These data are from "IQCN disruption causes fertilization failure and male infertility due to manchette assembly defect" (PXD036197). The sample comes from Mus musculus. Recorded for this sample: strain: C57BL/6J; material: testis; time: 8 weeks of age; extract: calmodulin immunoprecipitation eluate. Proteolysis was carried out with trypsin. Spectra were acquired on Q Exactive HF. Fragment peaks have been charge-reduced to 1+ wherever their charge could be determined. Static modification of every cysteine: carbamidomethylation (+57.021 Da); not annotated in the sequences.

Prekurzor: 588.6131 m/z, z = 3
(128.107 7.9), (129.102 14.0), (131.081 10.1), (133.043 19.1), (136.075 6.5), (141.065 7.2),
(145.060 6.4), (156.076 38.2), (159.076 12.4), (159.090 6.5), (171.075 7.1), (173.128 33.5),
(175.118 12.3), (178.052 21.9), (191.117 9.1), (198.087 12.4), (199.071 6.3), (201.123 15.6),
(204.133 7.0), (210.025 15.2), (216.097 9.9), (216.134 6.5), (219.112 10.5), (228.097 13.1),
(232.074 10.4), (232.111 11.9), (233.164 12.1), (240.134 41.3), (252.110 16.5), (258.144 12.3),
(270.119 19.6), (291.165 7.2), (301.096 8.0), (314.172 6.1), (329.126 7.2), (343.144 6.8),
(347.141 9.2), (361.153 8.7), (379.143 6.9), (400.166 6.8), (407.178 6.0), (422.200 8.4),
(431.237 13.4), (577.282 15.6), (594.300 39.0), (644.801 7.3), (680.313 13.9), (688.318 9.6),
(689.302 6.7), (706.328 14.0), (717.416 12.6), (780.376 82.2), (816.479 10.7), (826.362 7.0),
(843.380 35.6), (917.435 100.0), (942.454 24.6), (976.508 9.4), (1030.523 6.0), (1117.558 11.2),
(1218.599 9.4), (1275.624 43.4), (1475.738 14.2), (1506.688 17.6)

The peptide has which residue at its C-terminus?
It is histidine (H).

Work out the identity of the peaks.
156.076 = y1 +H, 270.119 = y2 +N, 407.178 = y3 +H, 577.282 = y5 +GL, 706.328 = y6 +E, 843.380 = y7 +H, 422.200 = y7 2+, 942.454 = y8 +V, 644.801 = y11 2+ +CSV, 680.313 = y12 2+ +A, 1506.688 = y13 +F, 145.060 = b2 +GS, 258.144 = b3 +L, 252.110 = y2-H2O, 688.318 = y6-H2O, 689.302 = y6-NH3, 826.362 = y7-NH3, 240.134 = b3-H2O, 329.126 = CSV-H2O internal, 347.141 = CSV internal, 379.143 = FAC internal, 133.043 = C(cam) immonium

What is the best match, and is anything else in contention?
GSLFACSVVHEGLHNH (confident)

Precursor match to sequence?
Error -2.0 ppm vs. calculated m/z 588.6143.

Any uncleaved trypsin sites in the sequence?
None present.